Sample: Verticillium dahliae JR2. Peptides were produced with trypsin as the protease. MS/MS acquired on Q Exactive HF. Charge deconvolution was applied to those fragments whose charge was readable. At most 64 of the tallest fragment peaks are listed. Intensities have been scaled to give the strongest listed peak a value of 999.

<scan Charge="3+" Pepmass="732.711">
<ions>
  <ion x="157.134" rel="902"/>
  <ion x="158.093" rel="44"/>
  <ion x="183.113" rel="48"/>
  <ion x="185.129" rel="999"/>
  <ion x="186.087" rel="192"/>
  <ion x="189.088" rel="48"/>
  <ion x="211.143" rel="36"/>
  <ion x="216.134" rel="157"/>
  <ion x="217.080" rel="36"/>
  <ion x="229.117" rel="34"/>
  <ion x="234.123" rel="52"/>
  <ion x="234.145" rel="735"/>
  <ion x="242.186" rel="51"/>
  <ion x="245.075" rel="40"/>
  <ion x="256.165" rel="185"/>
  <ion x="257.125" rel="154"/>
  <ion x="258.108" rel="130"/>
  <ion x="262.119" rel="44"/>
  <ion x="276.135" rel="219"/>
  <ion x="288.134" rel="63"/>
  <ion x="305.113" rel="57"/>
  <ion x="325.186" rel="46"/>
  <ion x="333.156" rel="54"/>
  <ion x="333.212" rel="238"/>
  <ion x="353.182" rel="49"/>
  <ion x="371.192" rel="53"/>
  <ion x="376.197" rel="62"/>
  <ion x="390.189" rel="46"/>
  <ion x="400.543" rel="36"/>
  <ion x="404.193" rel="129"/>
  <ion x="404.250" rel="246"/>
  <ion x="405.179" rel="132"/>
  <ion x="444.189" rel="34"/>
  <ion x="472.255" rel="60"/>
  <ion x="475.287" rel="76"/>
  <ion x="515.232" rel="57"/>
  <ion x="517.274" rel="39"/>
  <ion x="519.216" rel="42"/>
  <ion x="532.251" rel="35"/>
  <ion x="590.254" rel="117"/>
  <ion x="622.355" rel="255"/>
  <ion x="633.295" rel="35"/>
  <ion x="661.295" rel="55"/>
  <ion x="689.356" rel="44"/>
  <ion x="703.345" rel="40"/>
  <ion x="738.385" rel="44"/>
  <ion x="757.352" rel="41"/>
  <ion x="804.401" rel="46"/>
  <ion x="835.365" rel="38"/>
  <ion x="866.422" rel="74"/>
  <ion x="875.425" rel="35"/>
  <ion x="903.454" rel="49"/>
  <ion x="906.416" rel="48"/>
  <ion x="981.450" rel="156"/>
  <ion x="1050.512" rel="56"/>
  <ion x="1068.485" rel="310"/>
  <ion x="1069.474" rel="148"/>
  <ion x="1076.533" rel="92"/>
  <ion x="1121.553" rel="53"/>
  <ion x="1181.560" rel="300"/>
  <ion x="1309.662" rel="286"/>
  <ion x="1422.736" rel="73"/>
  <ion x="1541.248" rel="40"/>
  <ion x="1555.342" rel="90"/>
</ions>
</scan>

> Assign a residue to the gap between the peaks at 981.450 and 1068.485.
That is a gap of 87.035, so it matches serine (S) (residue mass 87.032).

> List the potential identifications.
1. IAANFQEIKLSDEDFAAVSK (confidence 0.99)

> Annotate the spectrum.
157.134 a2, 158.093 int. AN-CO, 185.129 b2, 186.087 int. AN, 216.134 y2-H2O, 217.080 int. DE-CO, 234.123 int. NF-CO, 234.145 y2, 242.186 int. IK, 245.075 int. DE, 256.165 b3, 257.125 int. AAN, 258.108 int. QE, 262.119 int. NF, 276.135 int. FQ, 333.156 int. ANF, 333.212 y3, 353.182 b4-NH3, 371.192 int. QEI, 404.193 int. AANF, 404.250 y4, 405.179 int. FQE, 475.287 y5, 517.274 b5, 519.216 int. NFQE, 622.355 y6, 757.352 b7-NH3, 866.422 y8, 981.450 y9, 1068.485 y10, 1181.560 y11, 1309.662 y12, 1422.736 y13